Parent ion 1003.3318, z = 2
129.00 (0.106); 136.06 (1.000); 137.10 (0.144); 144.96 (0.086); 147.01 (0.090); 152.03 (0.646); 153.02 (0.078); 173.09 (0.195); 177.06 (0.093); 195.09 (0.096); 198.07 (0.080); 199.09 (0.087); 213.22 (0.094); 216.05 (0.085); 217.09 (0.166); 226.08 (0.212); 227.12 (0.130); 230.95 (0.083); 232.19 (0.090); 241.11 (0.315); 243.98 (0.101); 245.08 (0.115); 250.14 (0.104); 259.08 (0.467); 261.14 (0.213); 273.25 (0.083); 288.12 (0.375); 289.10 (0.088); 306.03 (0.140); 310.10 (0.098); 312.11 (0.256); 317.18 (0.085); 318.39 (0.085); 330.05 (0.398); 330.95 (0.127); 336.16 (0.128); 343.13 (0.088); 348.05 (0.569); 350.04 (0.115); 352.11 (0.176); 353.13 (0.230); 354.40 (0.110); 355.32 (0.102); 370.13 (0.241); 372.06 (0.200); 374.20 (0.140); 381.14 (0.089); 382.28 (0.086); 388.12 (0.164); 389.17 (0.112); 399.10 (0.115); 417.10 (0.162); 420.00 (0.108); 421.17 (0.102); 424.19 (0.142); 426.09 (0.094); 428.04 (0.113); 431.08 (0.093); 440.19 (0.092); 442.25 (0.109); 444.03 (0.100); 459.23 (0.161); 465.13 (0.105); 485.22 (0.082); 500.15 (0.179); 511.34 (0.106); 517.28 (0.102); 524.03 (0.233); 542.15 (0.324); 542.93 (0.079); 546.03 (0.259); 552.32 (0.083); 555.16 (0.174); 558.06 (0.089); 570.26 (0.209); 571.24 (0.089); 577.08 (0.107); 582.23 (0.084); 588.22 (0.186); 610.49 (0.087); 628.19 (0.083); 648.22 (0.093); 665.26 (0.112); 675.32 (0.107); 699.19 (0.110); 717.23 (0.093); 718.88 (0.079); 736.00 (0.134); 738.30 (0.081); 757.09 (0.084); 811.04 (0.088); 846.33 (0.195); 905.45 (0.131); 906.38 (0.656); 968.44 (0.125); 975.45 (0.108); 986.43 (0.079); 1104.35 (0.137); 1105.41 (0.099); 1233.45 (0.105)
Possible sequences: not identified

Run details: Sample organism: Mus musculus. The peptides were measured on Orbitrap Fusion Lumos. Fragment masses are of low resolution, good to about 0.5 m/z.